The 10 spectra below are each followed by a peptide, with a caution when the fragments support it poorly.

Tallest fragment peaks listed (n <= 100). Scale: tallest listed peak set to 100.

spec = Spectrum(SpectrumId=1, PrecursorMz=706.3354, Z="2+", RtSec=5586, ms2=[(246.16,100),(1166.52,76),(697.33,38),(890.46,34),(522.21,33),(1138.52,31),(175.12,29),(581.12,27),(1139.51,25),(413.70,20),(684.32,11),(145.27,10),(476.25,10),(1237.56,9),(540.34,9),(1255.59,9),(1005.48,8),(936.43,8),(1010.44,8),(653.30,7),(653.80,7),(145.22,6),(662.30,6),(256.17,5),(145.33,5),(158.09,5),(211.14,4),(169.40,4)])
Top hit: AALEDTLAETEAR with a sodium ion in place of a proton (+21.982 Da); the site is not settled
Probability: 90%
Marked peaks: y1-NH3 at 158.09 | y1 at 175.12 | y2 at 246.16 | b3 at 256.17 | y4 at 476.25 | b5 at 522.21 | precursor-H2O 2+ at 697.33 | y8 at 890.46 | b9 at 936.43 | y9 at 1005.48 | a11 at 1138.52 | b11 at 1166.52 | b12 at 1237.56

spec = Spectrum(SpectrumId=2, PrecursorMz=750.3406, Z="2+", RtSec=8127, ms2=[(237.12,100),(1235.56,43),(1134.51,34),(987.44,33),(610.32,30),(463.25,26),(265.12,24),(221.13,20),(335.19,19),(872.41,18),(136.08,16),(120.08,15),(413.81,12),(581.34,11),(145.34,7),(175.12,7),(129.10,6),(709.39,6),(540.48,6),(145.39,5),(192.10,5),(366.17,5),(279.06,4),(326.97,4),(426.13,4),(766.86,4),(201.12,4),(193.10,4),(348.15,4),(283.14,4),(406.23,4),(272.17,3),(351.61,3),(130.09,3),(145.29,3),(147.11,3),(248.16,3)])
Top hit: TYTFDM[Dioxidation]VFGASTK
Probability: 90%
Chemical formula: C67H98N14O23S
Calculated monoisotopic mass: 1498.6650 Da
Marked peaks: immonium F at 120.08 | y1-H2O at 129.10 | y1-NH3 at 130.09 | immonium Y at 136.08 | y1 at 147.11 | a2 at 237.12 | y2 at 248.16 | b2 at 265.12 | internal DM[Dioxidation] at 279.06 | y3 at 335.19 | b3-H2O at 348.15 | b3 at 366.17 | y4 at 406.23 | internal FDM[Dioxidation] at 426.13 | y5 at 463.25 | y6 at 610.32 | y7 at 709.39 | y8 at 872.41 | y9 at 987.44 | y10 at 1134.51 | y11 at 1235.56

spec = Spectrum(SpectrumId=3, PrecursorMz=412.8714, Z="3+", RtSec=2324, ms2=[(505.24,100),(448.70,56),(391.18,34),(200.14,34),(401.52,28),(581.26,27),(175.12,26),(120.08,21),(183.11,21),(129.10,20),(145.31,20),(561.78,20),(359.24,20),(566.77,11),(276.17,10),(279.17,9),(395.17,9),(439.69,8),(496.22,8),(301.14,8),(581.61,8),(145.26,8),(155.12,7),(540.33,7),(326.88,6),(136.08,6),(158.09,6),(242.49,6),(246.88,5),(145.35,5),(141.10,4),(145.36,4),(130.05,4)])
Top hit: NLIDRETGM[Dioxidation]R
Probability: 85%
Chemical formula: C48H85N17O19S
Calculated monoisotopic mass: 1235.5928 Da
Marked peaks: y1-NH3 at 158.09 | y1 at 175.12 | a2 at 200.14 | y6 2+ at 391.18 | y3 at 395.17 | y7-H2O 2+ at 439.69 | y7 2+ at 448.70 | y4 at 496.22 | y8 2+ at 505.24 | y9 2+ at 561.78

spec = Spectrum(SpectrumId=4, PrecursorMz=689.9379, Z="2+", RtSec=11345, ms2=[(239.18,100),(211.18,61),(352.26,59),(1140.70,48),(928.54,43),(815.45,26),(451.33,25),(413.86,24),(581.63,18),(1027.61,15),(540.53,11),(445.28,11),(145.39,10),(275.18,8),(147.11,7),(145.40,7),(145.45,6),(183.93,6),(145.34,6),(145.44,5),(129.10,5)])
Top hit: [Delta:H(2)C(2)]-VLLVLELQGLQK
Probability: 80%
Marked peaks: y1-H2O at 129.10 | y1 at 147.11 | a2 at 211.18 | b2 at 239.18 | y2 at 275.18 | b3 at 352.26 | y4 at 445.28 | b4 at 451.33 | y7 at 815.45 | y8 at 928.54 | y9 at 1027.61 | y10 at 1140.70

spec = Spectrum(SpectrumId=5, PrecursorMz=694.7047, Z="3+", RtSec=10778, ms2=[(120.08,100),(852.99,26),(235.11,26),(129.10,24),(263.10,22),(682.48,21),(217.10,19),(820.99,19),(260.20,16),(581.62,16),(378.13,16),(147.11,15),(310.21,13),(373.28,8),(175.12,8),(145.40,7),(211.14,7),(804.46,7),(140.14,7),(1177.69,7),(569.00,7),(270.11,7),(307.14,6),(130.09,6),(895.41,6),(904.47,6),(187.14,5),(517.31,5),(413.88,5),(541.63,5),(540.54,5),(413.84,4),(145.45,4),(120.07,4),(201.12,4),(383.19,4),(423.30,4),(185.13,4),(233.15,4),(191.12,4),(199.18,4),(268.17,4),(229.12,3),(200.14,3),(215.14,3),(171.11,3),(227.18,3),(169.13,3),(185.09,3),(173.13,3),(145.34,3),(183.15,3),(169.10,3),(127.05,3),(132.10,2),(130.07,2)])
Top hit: FDDPGLM[Oxidation]LM[Dioxidation]GFKPLVLLK
Probability: 35%
Other candidates: FDDP[Oxidation]GLMLM[Dioxidation]GFKPLVLLK (prob. 5%)
Positional isomers that this scan does not fully resolve.
Marked peaks, taking the likeliest candidate: immonium F at 120.08 | y1-H2O at 129.10 | y1-NH3 at 130.09 | y1 at 147.11 | internal GL at 171.11 | internal PL-CO at 183.15 | y3 2+ at 187.14 | internal LL-CO at 199.18 | internal PL at 211.14 | internal LL at 227.18 | a2 at 235.11 | y2 at 260.20 | b2 at 263.10 | internal PGL at 268.17 | internal DPG at 270.11 | internal PLV at 310.21 | y3 at 373.28 | b3 at 378.13 | internal DPGL at 383.19 | internal PLVL at 423.30 | y15 3+ at 569.00 | y6 at 682.48 | y14 2+ at 804.46 | y15-CH4SO 2+ at 820.99 | y15 2+ at 852.99 | y10 at 1177.69

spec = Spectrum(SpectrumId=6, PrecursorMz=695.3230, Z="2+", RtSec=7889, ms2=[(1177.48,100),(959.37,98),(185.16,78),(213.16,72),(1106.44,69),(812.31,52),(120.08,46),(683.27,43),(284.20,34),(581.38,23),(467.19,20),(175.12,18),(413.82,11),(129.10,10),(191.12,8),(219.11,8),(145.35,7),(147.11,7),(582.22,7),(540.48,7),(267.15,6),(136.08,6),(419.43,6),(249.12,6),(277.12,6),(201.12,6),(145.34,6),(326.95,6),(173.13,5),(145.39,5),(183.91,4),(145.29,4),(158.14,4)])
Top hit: VLAFFETDM[Dioxidation]ER
Probability: 85%
Chemical formula: C61H92N14O21S
Calculated monoisotopic mass: 1388.6282 Da
Marked peaks: immonium F at 120.08 | y1 at 175.12 | a2 at 185.16 | internal AF-CO at 191.12 | b2 at 213.16 | internal AF at 219.11 | internal FE-CO at 249.12 | internal FE at 277.12 | b3 at 284.20 | y3 at 467.19 | y4 at 582.22 | y5 at 683.27 | y6 at 812.31 | y7 at 959.37 | y8 at 1106.44 | y9 at 1177.48

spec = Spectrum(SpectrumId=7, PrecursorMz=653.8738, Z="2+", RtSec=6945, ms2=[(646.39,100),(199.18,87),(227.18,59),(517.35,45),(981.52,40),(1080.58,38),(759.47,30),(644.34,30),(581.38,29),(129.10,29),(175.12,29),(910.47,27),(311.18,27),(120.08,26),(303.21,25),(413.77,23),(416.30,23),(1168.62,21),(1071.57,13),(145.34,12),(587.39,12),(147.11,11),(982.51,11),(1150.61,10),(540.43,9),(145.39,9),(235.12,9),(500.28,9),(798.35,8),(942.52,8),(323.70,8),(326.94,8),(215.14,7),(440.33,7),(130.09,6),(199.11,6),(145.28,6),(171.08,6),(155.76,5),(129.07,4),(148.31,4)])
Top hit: IIVAC[Trioxidation]IETLRK
Probability: 90%
Chemical formula: C56H103N15O18S
Calculated monoisotopic mass: 1305.7326 Da
Marked peaks: y1-H2O at 129.10 | y1-NH3 at 130.09 | y1 at 147.11 | a2 at 199.18 | internal TL at 215.14 | b2 at 227.18 | y2 at 303.21 | y5 2+ at 323.70 | y3 at 416.30 | internal ETLR at 500.28 | y4 at 517.35 | y5 at 646.39 | y6 at 759.47 | y7 at 910.47 | y9 at 1080.58

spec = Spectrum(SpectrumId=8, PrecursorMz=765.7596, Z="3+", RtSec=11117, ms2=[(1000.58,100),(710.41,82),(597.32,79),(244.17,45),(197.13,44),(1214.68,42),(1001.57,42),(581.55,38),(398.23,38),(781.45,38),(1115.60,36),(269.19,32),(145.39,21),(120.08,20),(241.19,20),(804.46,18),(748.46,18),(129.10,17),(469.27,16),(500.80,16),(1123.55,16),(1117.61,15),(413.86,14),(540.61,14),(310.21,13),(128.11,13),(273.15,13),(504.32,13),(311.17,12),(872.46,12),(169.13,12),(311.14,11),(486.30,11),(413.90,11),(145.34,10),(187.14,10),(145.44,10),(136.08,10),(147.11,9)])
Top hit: [Acetyl]-LLEAQIASGGVVDPVNSVFLPK
Probability: 90%
Chemical formula: C105H171N25O32
Calculated monoisotopic mass: 2294.2522 Da
Marked peaks: immonium F at 120.08 | a1 at 128.11 | y1-H2O at 129.10 | y1 at 147.11 | internal PV-CO at 169.13 | internal PV at 197.13 | a2 at 241.19 | y2 at 244.17 | b2 at 269.19 | internal PVN at 311.17 | b3 at 398.23 | b4 at 469.27 | y9 2+ at 500.80 | y4 at 504.32 | b5 at 597.32 | b6 at 710.41 | b7 at 781.45 | y7 at 804.46 | y9 at 1000.58 | y10 at 1115.60 | y11 at 1214.68

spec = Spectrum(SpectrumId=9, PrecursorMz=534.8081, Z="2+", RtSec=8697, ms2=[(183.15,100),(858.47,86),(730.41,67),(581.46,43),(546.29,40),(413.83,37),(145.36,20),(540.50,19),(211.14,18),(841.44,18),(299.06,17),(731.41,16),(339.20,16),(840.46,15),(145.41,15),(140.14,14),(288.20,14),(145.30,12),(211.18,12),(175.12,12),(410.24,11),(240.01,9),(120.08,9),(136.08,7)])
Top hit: [Delta:H(2)C(2)]-ALQALEELR
Probability: 85%
Calculated monoisotopic mass: 1067.5975 Da
Marked peaks: y1 at 175.12 | a2 at 183.15 | b2 at 211.14 | y2 at 288.20 | b3 at 339.20 | b4 at 410.24 | y4 at 546.29 | y6 at 730.41 | y7-H2O at 840.46 | y7-NH3 at 841.44 | y7 at 858.47

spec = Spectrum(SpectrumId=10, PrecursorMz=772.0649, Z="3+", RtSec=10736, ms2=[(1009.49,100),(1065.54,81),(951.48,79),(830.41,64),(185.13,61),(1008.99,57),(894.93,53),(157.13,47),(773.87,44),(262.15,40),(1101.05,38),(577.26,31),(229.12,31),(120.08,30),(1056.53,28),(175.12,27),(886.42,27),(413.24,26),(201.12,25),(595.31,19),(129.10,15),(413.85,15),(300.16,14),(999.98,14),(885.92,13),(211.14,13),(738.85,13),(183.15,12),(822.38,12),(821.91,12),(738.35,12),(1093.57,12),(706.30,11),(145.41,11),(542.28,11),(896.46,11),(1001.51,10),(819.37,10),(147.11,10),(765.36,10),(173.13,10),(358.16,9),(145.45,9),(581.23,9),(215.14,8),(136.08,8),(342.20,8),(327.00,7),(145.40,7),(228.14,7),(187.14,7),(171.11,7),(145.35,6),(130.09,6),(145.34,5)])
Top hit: none found

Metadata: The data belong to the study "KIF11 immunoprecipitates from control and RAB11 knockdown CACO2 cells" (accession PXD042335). The sample analysed here came from Homo sapiens. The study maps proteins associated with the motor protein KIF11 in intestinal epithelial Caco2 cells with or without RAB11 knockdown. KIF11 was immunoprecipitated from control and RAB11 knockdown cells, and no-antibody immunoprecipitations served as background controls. Sample details: strain: Caco2; material: cell lysate immunoprecipitate; genotype: control; treatment: anti-KIF11 immunoprecipitation. Peptides were produced with trypsin as the protease. Instrument: Q Exactive HF; fragmentation: HCD.